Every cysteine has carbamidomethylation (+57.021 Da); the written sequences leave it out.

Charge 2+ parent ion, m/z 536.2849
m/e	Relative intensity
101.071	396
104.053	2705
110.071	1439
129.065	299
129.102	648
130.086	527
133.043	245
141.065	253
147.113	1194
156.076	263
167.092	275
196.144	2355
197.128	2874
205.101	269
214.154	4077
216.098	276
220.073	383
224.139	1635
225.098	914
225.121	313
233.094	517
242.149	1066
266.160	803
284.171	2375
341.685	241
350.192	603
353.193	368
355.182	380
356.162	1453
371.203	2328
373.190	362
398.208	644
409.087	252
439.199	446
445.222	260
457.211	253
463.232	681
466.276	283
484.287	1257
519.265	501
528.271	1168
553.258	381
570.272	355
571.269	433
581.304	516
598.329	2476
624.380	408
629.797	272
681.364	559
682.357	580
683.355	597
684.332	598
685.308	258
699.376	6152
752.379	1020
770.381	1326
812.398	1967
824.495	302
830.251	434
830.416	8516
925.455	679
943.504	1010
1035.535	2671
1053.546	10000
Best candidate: QLMTNLSHK (very high)
Calculated monoisotopic mass: 1070.5543 Da | Intensity explained: 64% | Bonds covered: 8 of 8 | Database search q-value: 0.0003 | Neutral mass: 1070.555 Da
Peak labels: a1 at 101.071 | imm M at 104.053 | imm H at 110.071 | y1-H2O at 129.102 | y1-NH3 at 130.086 | y1 at 147.113 | internal MT-CO at 205.101 | a2 at 214.154 | internal TN at 216.098 | b2-H2O at 224.139 | internal SH at 225.098 | b2-NH3 at 225.121 | internal MT at 233.094 | b2 at 242.149 | y2-H2O at 266.160 | y2 at 284.171 | y6²⁺ at 350.192 | y3-H2O at 353.193 | b3-H2O at 355.182 | b3-NH3 at 356.162 | y3 at 371.203 | b3 at 373.190 | b4-NH3 at 457.211 | b8²⁺ at 463.232 | y4-H2O at 466.276 | y4 at 484.287 | b5-H2O at 570.272 | y5-NH3 at 581.304 | y5 at 598.329 | y6-H2O at 681.364 | y6-NH3 at 682.357 | b6-H2O at 683.355 | b6-NH3 at 684.332 | y6 at 699.376 | b7-H2O at 770.381 | y7 at 830.416 | b8 at 925.455 | y8 at 943.504

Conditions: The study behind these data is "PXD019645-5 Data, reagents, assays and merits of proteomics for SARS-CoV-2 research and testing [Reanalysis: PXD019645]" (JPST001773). The digesting enzyme was trypsin. The peptides were measured on Orbitrap Fusion Lumos.